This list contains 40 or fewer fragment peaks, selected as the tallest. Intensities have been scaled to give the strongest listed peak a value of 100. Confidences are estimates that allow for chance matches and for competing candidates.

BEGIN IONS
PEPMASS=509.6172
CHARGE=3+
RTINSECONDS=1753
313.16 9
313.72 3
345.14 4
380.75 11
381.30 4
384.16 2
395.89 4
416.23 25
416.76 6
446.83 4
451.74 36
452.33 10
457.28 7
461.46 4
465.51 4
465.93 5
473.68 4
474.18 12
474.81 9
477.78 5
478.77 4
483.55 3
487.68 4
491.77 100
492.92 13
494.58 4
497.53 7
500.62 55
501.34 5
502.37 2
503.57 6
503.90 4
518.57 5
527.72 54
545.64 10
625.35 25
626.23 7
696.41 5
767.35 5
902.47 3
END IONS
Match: [+304.2071]-QQQAAAPPQQR
Probability correct: 90%
Modifications: a TMTpro tag on the N-terminus | Molecular formula: C58[13C]7H108N20[15N]2O20 | Monoisotopic mass: 1525.8286 Da | Error: +0.8 ppm | Taxon: Streptomyces formicae | Stretches of unproven order: Q1-A4, P8-R11
Labelled peaks:
y5^2: 313.16
b4^2: 380.75
y7^2: 384.16
b5^2: 416.23
b6^2: 451.74
b7^2: 500.62
y5: 625.35
y5 13C: 626.23
y6: 696.41
y7: 767.35
b6: 902.47

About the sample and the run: The specimen is from Streptomyces formicae. Sample conditions: material: whole-cell biomass; medium: SFM agar; time: 5 days growth. The digestion used trypsin. Spectra were acquired by CID fragmentation; the instrument was Orbitrap Eclipse. Fragments were measured at unit resolution, so match them within 0.5 m/z.